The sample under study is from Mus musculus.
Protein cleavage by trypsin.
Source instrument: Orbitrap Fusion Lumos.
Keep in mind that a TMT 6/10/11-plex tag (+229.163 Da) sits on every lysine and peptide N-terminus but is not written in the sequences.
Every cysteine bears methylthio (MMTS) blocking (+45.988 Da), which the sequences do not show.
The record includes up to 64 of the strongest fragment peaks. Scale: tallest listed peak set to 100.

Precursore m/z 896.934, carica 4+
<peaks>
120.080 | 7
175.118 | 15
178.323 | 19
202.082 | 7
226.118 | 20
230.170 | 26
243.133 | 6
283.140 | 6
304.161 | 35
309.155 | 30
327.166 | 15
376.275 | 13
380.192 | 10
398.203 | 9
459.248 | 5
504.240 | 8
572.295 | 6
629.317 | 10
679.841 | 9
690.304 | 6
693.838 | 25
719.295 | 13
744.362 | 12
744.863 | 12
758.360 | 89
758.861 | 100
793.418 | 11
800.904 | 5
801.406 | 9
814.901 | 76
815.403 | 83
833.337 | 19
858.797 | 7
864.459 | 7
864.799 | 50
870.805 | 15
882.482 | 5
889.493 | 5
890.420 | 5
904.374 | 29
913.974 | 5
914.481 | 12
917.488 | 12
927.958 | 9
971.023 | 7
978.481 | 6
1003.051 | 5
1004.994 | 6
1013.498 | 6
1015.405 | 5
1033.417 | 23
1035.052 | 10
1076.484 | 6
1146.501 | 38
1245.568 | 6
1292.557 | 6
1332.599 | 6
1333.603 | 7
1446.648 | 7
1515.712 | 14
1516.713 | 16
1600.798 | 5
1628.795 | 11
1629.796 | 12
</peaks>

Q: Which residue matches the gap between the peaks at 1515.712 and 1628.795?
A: The interval measures 113.083 and matches leucine or isoleucine (L/I), residue mass 113.084.

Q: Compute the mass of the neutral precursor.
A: 3583.707 Da, calculated as (m/z − 1.00728) × 4.

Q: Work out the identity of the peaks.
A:
758.86 → b11(2+) iso1
758.36 → b11(2+)
815.40 → b12(2+) iso1
814.90 → b12(2+)
1146.50 → y10
304.16 → y2
309.16 → int. PQT-H2O
904.37 → y8
230.17 → cleaved tag
693.84 → b10(2+)
1033.42 → y9
226.12 → int. PQ
833.34 → y7
1516.71 → b11 iso1
327.17 → int. PQT
175.12 → y1
1515.71 → b11
719.30 → y6
917.49 → b6
1629.80 → b12 iso1
1628.80 → b12
629.32 → b9(2+)
398.20 → int. PQTA
1333.60 → y12 iso1
202.08 → int. NS
1446.65 → y13
243.13 → int. EI
1245.57 → y11
572.30 → b8(2+)
1013.50 → b16(2+)
1332.60 → y12
1004.99 → b16-NH3(2+)
1600.80 → a12
1015.41 → y9-H2O
459.25 → b6(2+)
889.49 → a6

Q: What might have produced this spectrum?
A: {"ARPCTIPENEEIPQTALNSVLEANGNEDER": "very strong"}

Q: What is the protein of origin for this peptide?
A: LIM and senescent cell antigen-like-containing domain protein (Lims1, Q9D7B2), residues 7 to 36.

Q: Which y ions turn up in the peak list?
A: y1, y2, y6, y7, y8, y9, y10, y11, y12 and y13.

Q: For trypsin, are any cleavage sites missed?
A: Missed sites: 0.

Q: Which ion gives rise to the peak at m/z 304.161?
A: m/z 304.161: y2, the last 2 residues (ER), charge 1+.